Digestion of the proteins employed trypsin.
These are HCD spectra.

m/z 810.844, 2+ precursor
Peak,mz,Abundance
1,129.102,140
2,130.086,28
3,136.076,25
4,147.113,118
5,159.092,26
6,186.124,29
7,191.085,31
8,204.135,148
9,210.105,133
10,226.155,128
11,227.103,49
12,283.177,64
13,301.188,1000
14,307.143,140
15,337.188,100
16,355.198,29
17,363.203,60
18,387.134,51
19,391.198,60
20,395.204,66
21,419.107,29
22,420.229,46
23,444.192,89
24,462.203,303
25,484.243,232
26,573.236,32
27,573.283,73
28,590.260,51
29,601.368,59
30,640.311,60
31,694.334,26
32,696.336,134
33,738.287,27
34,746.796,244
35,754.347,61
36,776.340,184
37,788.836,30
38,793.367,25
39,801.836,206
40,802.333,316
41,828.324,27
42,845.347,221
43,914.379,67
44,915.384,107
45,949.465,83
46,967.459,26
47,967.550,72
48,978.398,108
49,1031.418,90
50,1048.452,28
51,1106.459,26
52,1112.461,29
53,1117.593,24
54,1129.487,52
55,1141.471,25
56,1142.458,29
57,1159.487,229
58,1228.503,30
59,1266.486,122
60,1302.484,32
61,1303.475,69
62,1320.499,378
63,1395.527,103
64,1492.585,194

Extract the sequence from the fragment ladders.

Neutral mass 1619.673 Da (precursor m/z 810.844, 2+).

y ions, from the C-terminus, starting at water plus a proton (19.018):
y1 147.113: +128.095 = K
y2 204.135: +57.022 = G
y3 301.188: +97.053 = P
y5 590.260: +289.072 = a mass that would fit C(+57.02) + E
y6 776.340: +186.080 = W
y8 978.398: +202.058 = a mass that would fit A + M, or D + S
y9 1106.459: +128.061 = Q
y10 1266.486: +160.027 = C(+57.02)
y11 1395.527: +129.041 = E
y12 1492.585: +97.058 = P
Last y -> MH+ (whole peptide): 128.10 = K

We read the b series from the N-terminus, starting from a proton (1.007):
b2 226.155: +225.148 = a mass that would fit K + P
b3 355.198: +129.043 = E
b? 845.347: +490.149 = an unassigned stretch
b? 1031.418: +186.071 = W
b? 1320.499: +289.081 = a mass that would fit C(+57.02) + E
From the last b ion to the whole peptide (MH+ - H2O): 282.17 = an unassigned stretch

Sequence with mass gaps: KPEC[+57.0215]Q[gap 202.058]W[gap 289.081]PGK.

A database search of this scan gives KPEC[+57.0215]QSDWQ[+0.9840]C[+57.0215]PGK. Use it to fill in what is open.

SD weighs 202.059, for the gap of 202.058.
Q[+0.9840]C[+57.0215] weighs 289.073, for the gap of 289.081.
Calculated mass 1619.671 Da; observed 1619.673 Da.

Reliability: confident
Matched peaks:
  147.113 y1
  204.135 y2
  301.188 y3
  590.260 y5
  776.340 y6
  978.398 y8
  1106.459 y9
  1266.486 y10
  1395.527 y11
  1492.585 y12
  746.796 y12^2
  226.155 b2
  355.198 b3
  845.347 b7
  1031.418 b8
  1320.499 b10
  129.102 y1-H2O
  130.086 y1-NH3
  186.124 y2-H2O
  283.177 y3-H2O
  444.192 y4-NH3
  573.236 y5-NH3
  738.287 y12-NH3^2
  337.188 b3-H2O
  828.324 b7-NH3
  1142.458 b9-H2O
  1302.484 b10-H2O
  1303.475 b10-NH3
  801.836 precursor-H2O^2
  802.333 precursor-NH3^2
  227.103 int. PE
  387.134 int. PEC[+57.0215]
  159.092 immonium W